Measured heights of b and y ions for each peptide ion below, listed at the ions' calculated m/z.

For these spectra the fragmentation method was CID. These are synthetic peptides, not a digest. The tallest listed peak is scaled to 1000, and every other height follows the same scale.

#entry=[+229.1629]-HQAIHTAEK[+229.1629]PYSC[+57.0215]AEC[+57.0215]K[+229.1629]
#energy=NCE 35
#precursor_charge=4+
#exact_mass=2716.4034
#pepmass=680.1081
| m/z | Rel. Int. | ion |
| :--- | :--- | :--- |
| 1243.565 | 200 | y8 |
| 1146.512 | 20 | y7 |
| 1117.595 | 20 | b8 |
| 1091.559 | 40 | b15^2+ |
| 1076.550 | 10 | y14^2+ |
| 1027.038 | 60 | b14^2+ |
| 1020.008 | 250 | y13^2+ |
| 991.520 | 20 | b13^2+ |
| 988.553 | 10 | b7 |
| 983.449 | 120 | y6 |
| 951.479 | 1000 | y12^2+ |
| 917.515 | 50 | b6 |
| 911.504 | 30 | b12^2+ |
| 900.955 | 930 | y11^2+ |
| 896.417 | 140 | y5 |
| 867.988 | 40 | b11^2+ |
| 865.436 | 480 | y10^2+ |
| 816.468 | 80 | b5 |
| 800.915 | 480 | y9^2+ |
| 786.457 | 20 | b10^2+ |
| 784.401 | 50 | y16^3+ |
| 781.386 | 150 | b16^3+ |
| 737.930 | 290 | b9^2+ |
| 736.386 | 220 | y4 |
| 728.042 | 290 | b15^3+ |
| 718.036 | 50 | y14^3+ |
| 685.028 | 50 | b14^3+ |
| 679.409 | 20 | b4 |
| 665.349 | 450 | y3 |
| 661.349 | 190 | b13^3+ |
| 634.655 | 90 | y12^3+ |
| 622.286 | 270 | y8^2+ |
| 608.005 | 90 | b12^3+ |
| 600.972 | 60 | y11^3+ |
| 578.995 | 140 | b11^3+ |
| 577.293 | 30 | y10^3+ |
| 573.760 | 50 | y7^2+ |
| 566.325 | 760 | b3 |
| 559.301 | 180 | b8^2+ |
| 536.306 | 450 | y2 |
| 534.279 | 30 | y9^3+ |
| 524.640 | 40 | b10^3+ |
| 495.288 | 170 | b2 |
| 494.780 | 70 | b7^2+ |
| 492.289 | 350 | b9^3+ |
| 492.228 | 190 | y6^2+ |
| 459.261 | 120 | b6^2+ |
| 448.712 | 20 | y5^2+ |
| 408.738 | 300 | b5^2+ |
| 376.276 | 170 | y1 |
| 368.697 | 20 | y4^2+ |
| 367.229 | 100 | b1 |
| 340.208 | 30 | b4^2+ |
| 333.178 | 40 | y3^2+ |
| 283.666 | 100 | b3^2+ |
| 268.657 | 20 | y2^2+ |
| 248.147 | 130 | b2^2+ |
END

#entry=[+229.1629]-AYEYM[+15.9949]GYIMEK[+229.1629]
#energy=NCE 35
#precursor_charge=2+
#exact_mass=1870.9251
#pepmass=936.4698
| m/z | Rel. Int. | ion |
| :--- | :--- | :--- |
| 1571.732 | 180 | y10 |
| 1496.664 | 300 | b10 |
| 1408.669 | 170 | y9 |
| 1367.621 | 160 | b9 |
| 1279.626 | 400 | y8 |
| 1236.581 | 290 | b8 |
| 1123.497 | 330 | b7 |
| 1116.563 | 190 | y7 |
| 969.528 | 730 | y6 |
| 960.433 | 110 | b6 |
| 912.506 | 250 | y5 |
| 903.412 | 210 | b5 |
| 786.370 | 20 | y10^2+ |
| 756.377 | 620 | b4 |
| 749.443 | 500 | y4 |
| 640.317 | 10 | y8^2+ |
| 636.359 | 770 | y3 |
| 593.313 | 1000 | b3 |
| 558.785 | 10 | y7^2+ |
| 505.318 | 330 | y2 |
| 464.271 | 340 | b2 |
| 376.276 | 580 | y1 |
| 301.207 | 240 | b1 |
END

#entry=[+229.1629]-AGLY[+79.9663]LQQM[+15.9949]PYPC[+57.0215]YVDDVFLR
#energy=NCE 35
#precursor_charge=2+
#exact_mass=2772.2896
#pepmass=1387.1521
| m/z | Rel. Int. | ion |
| :--- | :--- | :--- |
| 1946.878 | 40 | y15 |
| 1910.842 | 30 | b13 |
| 1818.819 | 20 | y14 |
| 1747.779 | 20 | b12 |
| 1690.760 | 140 | y13 |
| 1587.748 | 40 | b11 |
| 1543.725 | 860 | y12 |
| 1490.695 | 440 | b10 |
| 1446.672 | 60 | y11 |
| 1327.632 | 190 | b9 |
| 1283.609 | 1000 | y10 |
| 1237.052 | 50 | y19^2+ |
| 1230.579 | 490 | b8 |
| 1208.541 | 50 | y18^2+ |
| 1186.556 | 110 | y9 |
| 1151.999 | 90 | y17^2+ |
| 1083.544 | 470 | b7 |
| 1030.484 | 30 | y16^2+ |
| 1026.526 | 110 | y8 |
| 973.942 | 20 | y15^2+ |
| 955.485 | 400 | b6 |
| 909.913 | 30 | y14^2+ |
| 863.462 | 100 | y7 |
| 827.427 | 200 | b5 |
| 764.394 | 190 | y6 |
| 714.343 | 120 | b4 |
| 649.367 | 480 | y5 |
| 534.340 | 330 | y4 |
| 471.313 | 80 | b3 |
| 435.271 | 20 | y3 |
END

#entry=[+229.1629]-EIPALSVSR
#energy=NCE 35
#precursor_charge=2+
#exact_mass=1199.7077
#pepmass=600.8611
| m/z | Rel. Int. | ion |
| :--- | :--- | :--- |
| 1026.603 | 140 | b8 |
| 939.571 | 100 | b7 |
| 842.509 | 390 | y8 |
| 840.503 | 200 | b6 |
| 753.471 | 200 | b5 |
| 729.425 | 1000 | y7 |
| 640.387 | 190 | b4 |
| 632.373 | 30 | y6 |
| 569.350 | 20 | b3 |
| 561.336 | 30 | y5 |
| 472.297 | 500 | b2 |
| 448.251 | 40 | y4 |
| 361.219 | 10 | y3 |
| 359.213 | 510 | b1 |
| 262.151 | 20 | y2 |
| 175.119 | 30 | y1 |
END

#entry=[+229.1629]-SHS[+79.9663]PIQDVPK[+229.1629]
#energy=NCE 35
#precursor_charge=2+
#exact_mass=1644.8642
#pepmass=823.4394
| m/z | Rel. Int. | ion |
| :--- | :--- | :--- |
| 1329.677 | 20 | y9 |
| 1192.618 | 30 | y8 |
| 1173.550 | 380 | b8 |
| 1074.482 | 540 | b7 |
| 1025.619 | 1000 | y7 |
| 959.455 | 90 | b6 |
| 928.567 | 20 | y6 |
| 831.396 | 30 | b5 |
| 815.482 | 40 | y5 |
| 718.312 | 10 | b4 |
| 687.424 | 140 | y4 |
| 665.342 | 40 | y9^2+ |
| 635.805 | 70 | b9^2+ |
| 621.260 | 30 | b3 |
| 587.279 | 10 | b8^2+ |
| 572.397 | 720 | y3 |
| 537.745 | 20 | b7^2+ |
| 473.328 | 630 | y2 |
| 454.261 | 90 | b2 |
| 376.276 | 240 | y1 |
| 317.202 | 50 | b1 |
END

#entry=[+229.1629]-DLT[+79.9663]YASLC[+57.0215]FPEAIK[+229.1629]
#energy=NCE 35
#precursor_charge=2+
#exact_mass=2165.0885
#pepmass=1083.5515
| m/z | Rel. Int. | ion |
| :--- | :--- | :--- |
| 1821.906 | 83 | y13 |
| 1790.827 | 133 | b13 |
| 1677.743 | 67 | b12 |
| 1606.706 | 83 | b11 |
| 1527.808 | 733 | y11 |
| 1477.664 | 33 | b10 |
| 1380.611 | 133 | b9 |
| 1364.745 | 433 | y10 |
| 1293.707 | 650 | y9 |
| 1233.542 | 133 | b8 |
| 1206.675 | 367 | y8 |
| 1093.591 | 317 | y7 |
| 1073.512 | 150 | b7 |
| 960.428 | 183 | b6 |
| 933.561 | 500 | y6 |
| 911.457 | 183 | y13^2+ |
| 873.396 | 433 | b5 |
| 854.915 | 133 | y12^2+ |
| 802.359 | 83 | b4 |
| 786.492 | 1000 | y5 |
| 764.408 | 133 | y11^2+ |
| 689.440 | 83 | y4 |
| 682.876 | 67 | y10^2+ |
| 647.357 | 50 | y9^2+ |
| 639.295 | 133 | b3 |
| 603.841 | 83 | y8^2+ |
| 560.397 | 300 | y3 |
| 547.299 | 33 | y7^2+ |
| 489.360 | 167 | y2 |
| 458.281 | 183 | b2 |
| 376.276 | 500 | y1 |
| 345.197 | 200 | b1 |
END